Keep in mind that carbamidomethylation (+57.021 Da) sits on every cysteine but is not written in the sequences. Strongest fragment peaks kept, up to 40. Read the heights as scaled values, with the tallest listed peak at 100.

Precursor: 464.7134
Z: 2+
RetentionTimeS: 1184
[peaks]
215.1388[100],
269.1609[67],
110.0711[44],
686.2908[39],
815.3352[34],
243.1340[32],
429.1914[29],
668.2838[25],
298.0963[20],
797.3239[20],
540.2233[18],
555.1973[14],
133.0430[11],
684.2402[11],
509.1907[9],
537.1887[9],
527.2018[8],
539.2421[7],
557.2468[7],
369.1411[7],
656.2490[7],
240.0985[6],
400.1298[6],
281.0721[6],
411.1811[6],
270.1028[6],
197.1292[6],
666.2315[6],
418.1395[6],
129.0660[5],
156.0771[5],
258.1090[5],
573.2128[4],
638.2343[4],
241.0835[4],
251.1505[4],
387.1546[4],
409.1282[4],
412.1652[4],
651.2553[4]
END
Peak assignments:
* 110.0711 = immonium H
* 133.0430 = immonium C(cam)
* 215.1388 = a2
* 240.0985 = int(EQ-H2O)
* 243.1340 = b2
* 251.1505 = y2-H2O
* 258.1090 = int(EQ)
* 269.1609 = y2
* 270.1028 = int(CH-CO)
* 298.0963 = int(CH)
* 400.1298 = int(EQC-H2O)
* 411.1811 = y3-H2O
* 418.1395 = int(EQC)
* 429.1914 = y3
* 539.2421 = y4-H2O
* 540.2233 = y4-NH3
* 555.1973 = int(EQCH)
* 557.2468 = y4
* 668.2838 = y5-H2O
* 686.2908 = y5
* 797.3239 = b6
* 815.3352 = y6
Rank 1: LEEQCHI (almost certain)
Modifications: only the fixed ones; Elemental formula: C38H61N11O14S; Monoisotopic mass: 927.4120 Da; Precursor error: +0.2 ppm; Intensity explained: 83%; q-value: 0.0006; Protein match: Beta-lactoglobulin (LGB, P02754); Residues: 172-178; Precursor neutral mass: 927.412 Da; Cleavage: one end was not made by the enzyme; Residues whose order the peaks leave open: none

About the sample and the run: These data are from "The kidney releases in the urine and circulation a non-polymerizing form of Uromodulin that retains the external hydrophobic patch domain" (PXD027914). The sample comes from Homo sapiens. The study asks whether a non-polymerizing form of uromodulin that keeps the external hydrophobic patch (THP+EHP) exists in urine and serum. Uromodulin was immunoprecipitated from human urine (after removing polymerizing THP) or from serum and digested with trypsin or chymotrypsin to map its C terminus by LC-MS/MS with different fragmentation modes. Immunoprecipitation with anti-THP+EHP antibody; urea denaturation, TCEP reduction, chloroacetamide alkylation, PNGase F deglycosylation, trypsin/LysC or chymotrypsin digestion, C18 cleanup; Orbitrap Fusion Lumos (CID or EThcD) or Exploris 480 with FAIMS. Conditions of this sample: material: urine; method: Orbitrap Exploris 480, FAIMS 3 compensation voltages, 180 min gradient. Digested with trypsin. Fragmentation was done with HCD.